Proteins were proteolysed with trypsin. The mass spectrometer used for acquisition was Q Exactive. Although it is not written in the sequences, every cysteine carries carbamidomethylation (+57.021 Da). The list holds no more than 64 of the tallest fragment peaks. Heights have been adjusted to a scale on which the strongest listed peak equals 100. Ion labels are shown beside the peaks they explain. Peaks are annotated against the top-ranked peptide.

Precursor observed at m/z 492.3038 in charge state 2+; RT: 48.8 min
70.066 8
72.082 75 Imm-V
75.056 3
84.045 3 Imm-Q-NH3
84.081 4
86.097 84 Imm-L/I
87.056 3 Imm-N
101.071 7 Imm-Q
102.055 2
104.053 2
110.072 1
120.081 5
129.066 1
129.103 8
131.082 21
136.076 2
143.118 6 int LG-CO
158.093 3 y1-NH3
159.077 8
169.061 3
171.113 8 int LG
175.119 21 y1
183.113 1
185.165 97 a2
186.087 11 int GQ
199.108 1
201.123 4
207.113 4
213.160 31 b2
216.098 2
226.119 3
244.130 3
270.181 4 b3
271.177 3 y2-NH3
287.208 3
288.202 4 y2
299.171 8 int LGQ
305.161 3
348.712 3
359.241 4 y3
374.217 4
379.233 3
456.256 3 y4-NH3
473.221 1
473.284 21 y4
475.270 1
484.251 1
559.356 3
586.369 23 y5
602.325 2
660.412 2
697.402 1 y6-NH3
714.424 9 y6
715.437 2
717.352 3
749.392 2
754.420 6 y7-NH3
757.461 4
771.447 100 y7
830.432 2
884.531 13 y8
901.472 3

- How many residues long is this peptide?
  9 residues in total.

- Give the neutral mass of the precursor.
  Mass (neutral) 982.593 Da, computed as (m/z − 1.00728) × 2.

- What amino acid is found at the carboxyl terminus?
  R = arginine.

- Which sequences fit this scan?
  * VLGQINALR [99%]

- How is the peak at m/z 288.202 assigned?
  The ion y2 gives the peak at m/z 288.202; it corresponds to the last 2 residues (LR), charge 1+.

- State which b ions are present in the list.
  b2 and b3.